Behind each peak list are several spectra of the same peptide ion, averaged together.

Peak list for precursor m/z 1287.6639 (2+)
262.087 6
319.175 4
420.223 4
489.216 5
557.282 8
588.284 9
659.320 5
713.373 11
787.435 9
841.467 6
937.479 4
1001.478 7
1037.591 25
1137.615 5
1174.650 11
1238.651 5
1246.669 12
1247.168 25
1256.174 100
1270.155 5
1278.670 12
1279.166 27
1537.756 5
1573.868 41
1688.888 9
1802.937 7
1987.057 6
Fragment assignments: 319.175 -> y(3), 420.223 -> y(4), 557.282 -> y(5), 713.373 -> y(7), 841.467 -> y(8), 1037.591 -> y(10), 1174.650 -> y(11), 1573.868 -> y(15), 787.435 -> y(15)^2, 1688.888 -> y(16), 1802.937 -> y(17), 1987.057 -> y(19), 262.087 -> b(2), 489.216 -> b(4), 588.284 -> b(5), 659.320 -> b(6), 1001.478 -> b(9), 1537.756 -> b(14), 937.479 -> b(9)-CH4SO, 1278.670 -> precursor-H2O^2, 1279.166 -> precursor-NH3^2
Plausible peptides: {"NM(ox)INVALNN(deam)GTLQHPVKGVHTGSR": "very high"}
Modified residues: oxidation on M2 and deamidation on N9
Calculated mass: 2573.3133 Da
Protein: Small ribosomal subunit protein uS5 (rpsE, P0A7W1)
Order taken from the database: N1-M2, I3-N4, G10-Q13, P15-V16, G18-V19, G22-R24

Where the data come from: Origin (species): Escherichia coli. The peptide ions were fragmented by HCD.